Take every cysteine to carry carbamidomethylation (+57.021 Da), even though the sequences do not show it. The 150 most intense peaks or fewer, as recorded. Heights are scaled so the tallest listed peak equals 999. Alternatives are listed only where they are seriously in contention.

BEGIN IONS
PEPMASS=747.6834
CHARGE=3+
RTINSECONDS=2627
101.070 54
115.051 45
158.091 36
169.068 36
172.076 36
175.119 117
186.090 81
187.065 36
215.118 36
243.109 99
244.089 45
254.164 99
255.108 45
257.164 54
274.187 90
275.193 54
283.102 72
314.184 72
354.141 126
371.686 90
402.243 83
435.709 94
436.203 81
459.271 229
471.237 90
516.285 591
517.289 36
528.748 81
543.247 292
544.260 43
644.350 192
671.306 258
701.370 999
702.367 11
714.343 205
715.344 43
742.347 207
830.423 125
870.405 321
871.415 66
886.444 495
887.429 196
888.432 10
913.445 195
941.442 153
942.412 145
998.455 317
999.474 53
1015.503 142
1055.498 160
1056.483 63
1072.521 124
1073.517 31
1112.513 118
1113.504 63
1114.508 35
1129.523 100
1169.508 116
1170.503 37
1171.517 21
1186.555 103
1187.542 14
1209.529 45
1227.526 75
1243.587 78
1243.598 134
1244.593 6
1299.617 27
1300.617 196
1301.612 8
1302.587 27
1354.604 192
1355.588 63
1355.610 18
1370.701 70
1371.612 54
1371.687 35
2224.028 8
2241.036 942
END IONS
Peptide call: RPSSDQAQAGGGGGQGQ(deam)GQGGGAVR - low; or RPSSDQAQAGGGGGQ(deam)GQGQGGGAVR - low
Same sequence; the site is what is uncertain.
Observed mass: 2240.028 Da
What each peak is (best match): 175.119 = y1, 274.187 = y2, 402.243 = y4, 459.271 = y5, 516.285 = y6, 644.350 = y7, 701.370 = y8, 830.423 = y9, 887.429 = y10, 1015.503 = y11, 1072.521 = y12, 1129.523 = y13, 1186.555 = y14, 1243.587 = y15, 1300.617 = y16, 1371.612 = y17, 254.164 = b2, 543.247 = b5, 671.306 = b6, 742.347 = b7, 870.405 = b8, 435.709 = b8^2, 941.442 = b9, 998.455 = b10, 1055.498 = b11, 1112.513 = b12, 1169.508 = b13, 1354.604 = b15, 158.091 = y1-17, 257.164 = y2-17, 942.412 = y22-17^2, 1209.529 = b14-17, 913.445 = a9, 2241.036 = prec, 115.051 = GG internal, 243.109 = GGQ internal, 101.070 = immonium Q, 517.289 = y6+i, 702.367 = y8+i, 871.415 = b8+i, 888.432 = y10+i, 1073.517 = y12+i, 1170.503 = b13+i, 1244.593 = y15+i, 1301.612 = y16+i, 1355.610 = b15+i

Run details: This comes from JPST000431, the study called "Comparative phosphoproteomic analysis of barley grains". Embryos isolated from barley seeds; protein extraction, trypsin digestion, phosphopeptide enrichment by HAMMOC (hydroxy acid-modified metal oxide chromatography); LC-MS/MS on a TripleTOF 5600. Recorded for this sample: organism: Hordeum vulgare; material: seed embryo; extract: phosphopeptide enrichment (HAMMOC). Peptides were generated by digestion with trypsin. Measurements were performed with TripleTOF 5600 as the instrument.